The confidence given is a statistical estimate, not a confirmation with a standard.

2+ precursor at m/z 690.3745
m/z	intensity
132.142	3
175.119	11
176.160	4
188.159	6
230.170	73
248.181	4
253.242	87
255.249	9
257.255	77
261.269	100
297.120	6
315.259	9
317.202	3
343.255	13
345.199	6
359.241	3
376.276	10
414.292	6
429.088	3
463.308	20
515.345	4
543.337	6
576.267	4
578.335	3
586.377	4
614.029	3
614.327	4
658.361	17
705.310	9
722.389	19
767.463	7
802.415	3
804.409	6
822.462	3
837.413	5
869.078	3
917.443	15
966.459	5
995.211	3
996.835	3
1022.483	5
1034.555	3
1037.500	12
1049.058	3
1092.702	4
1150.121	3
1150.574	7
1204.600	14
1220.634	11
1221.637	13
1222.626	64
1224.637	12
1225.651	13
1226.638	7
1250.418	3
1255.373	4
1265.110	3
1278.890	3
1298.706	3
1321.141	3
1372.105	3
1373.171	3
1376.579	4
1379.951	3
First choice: (tmt)-LAEDGSDSK(tmt)
Estimated probability: 99%
Molecular formula: C52[13C]8H100N12[15N]2O22
Monoisotopic mass: 1378.7346 Da
Matched intensity: 28%
Observed mass: 1378.734 Da
Interpreted peaks: y1 +K(tmt) at 376.276, y2 +S at 463.308, y3 +D at 578.335, y5 +GS at 722.389, y6 +D at 837.413, y7 +E at 966.459, y8 +A at 1037.500, b1 +(tmt)-L at 343.255, b2 +A at 414.292, b3 +E at 543.337, b4 +D at 658.361, b6 +GS at 802.415, b7 +D at 917.443, a1 at 315.259, a3 at 515.345, tag ion at 230.170

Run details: Sample from Mytilus galloprovincialis. Recorded for this sample: run type: fraction series; material: gills; mixed conditions: control, solvent control (acetone) and TDCPP 10 µg/L at 7 and 28 days; extract: high pH reversed-phase peptide fraction; fraction: fraction 1. Digestion enzyme: trypsin. For these measurements the instrument was LTQ Orbitrap Elite.